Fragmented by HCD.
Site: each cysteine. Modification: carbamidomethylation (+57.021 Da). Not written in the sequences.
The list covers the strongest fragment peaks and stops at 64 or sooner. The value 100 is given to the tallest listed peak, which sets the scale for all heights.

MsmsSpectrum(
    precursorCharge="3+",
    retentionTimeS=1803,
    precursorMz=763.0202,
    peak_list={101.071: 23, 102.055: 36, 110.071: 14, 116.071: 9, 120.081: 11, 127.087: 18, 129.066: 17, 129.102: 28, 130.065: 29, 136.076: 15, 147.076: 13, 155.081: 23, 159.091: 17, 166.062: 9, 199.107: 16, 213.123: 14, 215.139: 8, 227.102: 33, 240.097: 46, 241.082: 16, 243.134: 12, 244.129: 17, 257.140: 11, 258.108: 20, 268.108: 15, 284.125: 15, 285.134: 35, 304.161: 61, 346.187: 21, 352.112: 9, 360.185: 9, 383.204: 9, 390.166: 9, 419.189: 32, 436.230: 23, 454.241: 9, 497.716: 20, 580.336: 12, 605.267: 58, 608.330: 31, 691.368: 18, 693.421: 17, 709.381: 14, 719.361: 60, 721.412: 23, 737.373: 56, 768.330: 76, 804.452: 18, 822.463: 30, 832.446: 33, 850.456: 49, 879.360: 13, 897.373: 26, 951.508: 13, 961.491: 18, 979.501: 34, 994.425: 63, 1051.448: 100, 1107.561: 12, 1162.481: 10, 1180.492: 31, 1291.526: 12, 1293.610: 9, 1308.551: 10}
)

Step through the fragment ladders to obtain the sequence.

In neutral form, the 3+ precursor at m/z 763.0202 has a mass of 2286.039 Da.

y ladder, starting at 19.018 for water plus a proton, read from the C-terminus:
y2 304.161: +285.143 = a gap that fits E + R, or V + W (order open)
y3 419.189: +115.028 = D
y4 605.267: +186.078 = W
y5 768.330: +163.063 = Y
y6 897.373: +129.043 = E
y7 994.425: +97.052 = P
y8 1051.448: +57.023 = G
y9 1180.492: +129.044 = E
y10 1308.551: +128.059 = Q
MH+ exceeds the last y ion by 978.50, corresponding to residues not identified by this step

Series: b; read from: N-terminus; start: a proton (1.007):
b2 227.102: +226.095 = a gap that fits E + P (order open)
b3 383.204: +156.102 = R
b4 454.241: +71.037 = A
b6 737.373: +283.132 = a gap that fits P + W (order open)
b7 850.456: +113.083 = L/I
b8 979.501: +129.045 = E
b9 1107.561: +128.060 = Q
b11 1293.610: +186.049 = a gap that fits A + D, or E + G (order open)

Putting the steps together: <gap 226.095>RA<gap 283.132>LEQEGPEYWD<gap 285.143>. This is not a full sequence. Leu and Ile weigh the same, so both are written L.

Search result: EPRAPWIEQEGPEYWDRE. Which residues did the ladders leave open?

226.095: EP, 226.095 by calculation
283.132: PW, 283.132 by calculation
285.143: RE, 285.144 by calculation
Its calculated mass is 2286.034 Da, and the precursor gives 2286.039.

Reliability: 99%
Fragment annotation: immonium Q (101.071) | a1 (102.055) | internal GP-CO (127.087) | immonium Y (136.076) | internal GP (155.081) | immonium W (159.091) | a2 (199.107) | internal IE-CO (215.139) | b2 (227.102) | internal EQ-H2O (240.097) | internal IE (243.134) | internal EQ (258.108) | internal EGP (284.125) | y2 (304.161) | b6-H2O++ (360.185) | b3 (383.204) | internal PEY (390.166) | y3 (419.189) | b4-H2O (436.230) | b4 (454.241) | y7++ (497.716) | y4 (605.267) | internal PRAPW (608.330) | a6 (709.381) | b6-H2O (719.361) | internal PRAPWI (721.412) | b6 (737.373) | y5 (768.330) | a7 (822.463) | b7-H2O (832.446) | b7 (850.456) | y6-H2O (879.360) | y6 (897.373) | a8 (951.508) | b8-H2O (961.491) | b8 (979.501) | y7 (994.425) | y8 (1051.448) | b9 (1107.561) | y9-H2O (1162.481) | y9 (1180.492) | y10-NH3 (1291.526) | b11 (1293.610) | y10 (1308.551)